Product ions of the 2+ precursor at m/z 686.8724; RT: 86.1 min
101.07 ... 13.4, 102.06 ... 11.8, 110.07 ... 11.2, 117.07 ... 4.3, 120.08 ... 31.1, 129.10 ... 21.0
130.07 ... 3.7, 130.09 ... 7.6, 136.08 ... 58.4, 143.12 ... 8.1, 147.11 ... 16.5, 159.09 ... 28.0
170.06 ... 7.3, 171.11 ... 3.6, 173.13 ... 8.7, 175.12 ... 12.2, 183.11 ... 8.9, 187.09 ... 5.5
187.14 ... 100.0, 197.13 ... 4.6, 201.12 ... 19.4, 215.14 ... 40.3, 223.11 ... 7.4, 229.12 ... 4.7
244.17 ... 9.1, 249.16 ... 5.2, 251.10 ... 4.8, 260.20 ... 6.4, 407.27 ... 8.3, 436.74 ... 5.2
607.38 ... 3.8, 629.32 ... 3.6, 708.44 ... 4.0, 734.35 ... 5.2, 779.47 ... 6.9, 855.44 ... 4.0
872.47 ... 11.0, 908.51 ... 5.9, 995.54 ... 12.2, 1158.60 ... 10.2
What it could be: {"TLYSEATSLFIK": "99%"}
Modifications: none
Backbone bonds with an ion: 9 of 11
Protein match: Acyl-coenzyme A thioesterase THEM4 (THEM4, Q5T1C6)
Protein's organism: Homo sapiens
Measured neutral mass: 1371.730 Da
Stretches of unproven order: T1-L2, S8-L9
Peak labels: 102.06 (E immonium); 120.08 (F immonium); 129.10 (y1-H2O); 130.09 (y1-NH3); 136.08 (Y immonium); 147.11 (y1); 173.13 (internal-SL-CO); 183.11 (internal-SL-H2O); 187.14 (a2); 197.13 (b2-H2O); 201.12 (internal-SL); 215.14 (b2); 223.11 (internal-YS-CO); 251.10 (internal-YS); 260.20 (y2); 407.27 (y3); 607.38 (y5); 708.44 (y6); 779.47 (y7); 908.51 (y8); 995.54 (y9); 1158.60 (y10)

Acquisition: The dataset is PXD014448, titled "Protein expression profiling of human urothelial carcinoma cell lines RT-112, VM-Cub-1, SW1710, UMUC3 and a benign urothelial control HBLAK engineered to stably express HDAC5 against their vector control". Sample species: Homo sapiens. Cells lysed in urea/thiourea/CHAPS buffer, proteins stacked in acrylamide gel, in-gel trypsin digestion; label-free LC-MS on Ultimate 3000 RSLC with 2 h gradient and Q Exactive Plus, data-dependent top10; MaxQuant LFQ. Experimental condition: strain: HBLAK; material: cultured cells; genotype: empty vector control; health: benign urothelial; medium: CnT-Prime epithelial culture medium. The proteins were cleaved with trypsin. MS2 fragmentation method: HCD.